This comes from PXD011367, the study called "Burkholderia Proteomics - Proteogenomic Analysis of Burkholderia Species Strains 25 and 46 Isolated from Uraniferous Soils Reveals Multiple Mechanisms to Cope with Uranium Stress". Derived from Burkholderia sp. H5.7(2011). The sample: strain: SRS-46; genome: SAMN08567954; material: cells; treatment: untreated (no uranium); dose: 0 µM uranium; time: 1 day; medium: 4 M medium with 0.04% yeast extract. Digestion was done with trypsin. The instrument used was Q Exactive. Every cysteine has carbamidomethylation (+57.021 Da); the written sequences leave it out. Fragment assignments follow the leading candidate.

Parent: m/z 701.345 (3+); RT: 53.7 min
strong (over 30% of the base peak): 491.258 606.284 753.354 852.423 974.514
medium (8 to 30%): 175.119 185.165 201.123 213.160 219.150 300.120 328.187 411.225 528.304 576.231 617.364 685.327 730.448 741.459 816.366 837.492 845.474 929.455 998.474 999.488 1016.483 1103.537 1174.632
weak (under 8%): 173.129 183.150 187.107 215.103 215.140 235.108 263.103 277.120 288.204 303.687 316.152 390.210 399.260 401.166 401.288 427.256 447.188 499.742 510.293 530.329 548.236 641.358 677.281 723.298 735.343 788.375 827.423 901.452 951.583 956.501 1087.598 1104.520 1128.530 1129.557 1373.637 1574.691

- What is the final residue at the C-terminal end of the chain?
  Arginine, R.

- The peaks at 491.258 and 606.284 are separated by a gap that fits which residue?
  Observed difference: 115.026. Matching residue: aspartate (D). Residue mass: 115.027.

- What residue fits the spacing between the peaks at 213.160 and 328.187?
  The gap amounts to 115.027; the matching residue is aspartate (D) at residue mass 115.027.

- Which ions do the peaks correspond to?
  internal VT-CO 173.129
y1+ 175.119
a2+ 185.165
internal VD-CO 187.107
internal VT 201.123
b2+ 213.160
internal VD 215.103
internal DF-CO 235.108
internal DF 263.103
internal FE 277.120
internal P(+15.99)AD 300.120
internal DVT 316.152
b3+ 328.187
y3+ 390.210
a4+ 399.260
internal TP(+15.99)AD 401.166
b4+ 427.256
internal P(+15.99)ADF 447.188
y4+ 491.258
b5-H2O+ 510.293
b5+ 528.304
internal P(+15.99)ADFE 576.231
y5+ 606.284
b6+ 641.358
internal P(+15.99)ADFEF 723.298
y6-H2O+ 735.343
y6+ 753.354
b8+ 827.423
y7+ 852.423
y8+ 999.488
b10+ 1103.537
y9+ 1128.530

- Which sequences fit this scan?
  LVDVTP(+15.99)ADFEFVFDTNTR
Confidence: very likely
Also possible: none in contention

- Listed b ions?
  b2, b3, b4, b5, b6, b8 and b10.